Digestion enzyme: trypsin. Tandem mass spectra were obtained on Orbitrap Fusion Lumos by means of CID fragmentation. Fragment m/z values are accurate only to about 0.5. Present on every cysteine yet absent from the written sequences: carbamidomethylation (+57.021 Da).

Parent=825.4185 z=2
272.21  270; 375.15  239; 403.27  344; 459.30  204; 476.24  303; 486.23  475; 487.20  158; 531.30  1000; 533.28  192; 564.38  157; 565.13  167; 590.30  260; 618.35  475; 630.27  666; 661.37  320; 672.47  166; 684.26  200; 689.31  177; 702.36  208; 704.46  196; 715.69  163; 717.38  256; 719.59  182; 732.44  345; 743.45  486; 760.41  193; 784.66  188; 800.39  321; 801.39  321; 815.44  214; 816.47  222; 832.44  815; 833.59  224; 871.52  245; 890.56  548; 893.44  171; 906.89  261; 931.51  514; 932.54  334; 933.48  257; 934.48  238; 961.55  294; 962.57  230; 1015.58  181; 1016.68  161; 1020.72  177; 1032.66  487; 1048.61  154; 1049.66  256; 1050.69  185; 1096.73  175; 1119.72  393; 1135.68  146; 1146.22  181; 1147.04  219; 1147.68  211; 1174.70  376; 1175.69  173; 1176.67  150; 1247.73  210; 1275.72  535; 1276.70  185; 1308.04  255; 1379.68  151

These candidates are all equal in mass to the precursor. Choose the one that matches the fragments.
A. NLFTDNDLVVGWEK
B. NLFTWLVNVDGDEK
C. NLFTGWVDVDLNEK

(C)
b and y ions matched to peaks: 8 for A, 4 for B and 13 for C.

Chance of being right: 90%
Fragment annotation: 375.15 (b3), 459.30 (b4-NH3), 476.24 (b4), 533.28 (b5), 618.35 (y5), 702.36 (b6-NH3), 717.38 (y6), 800.39 (b7-H2O), 801.39 (b7-NH3), 815.44 (y7-NH3), 816.47 (p-H2O++), 832.44 (y7), 833.59 (y7 isotope), 931.51 (y8), 932.54 (y8 isotope), 1015.58 (b9-NH3), 1032.66 (b9), 1147.68 (b10), 1174.70 (y10), 1175.69 (y10 isotope), 1275.72 (y11), 1276.70 (y11 isotope)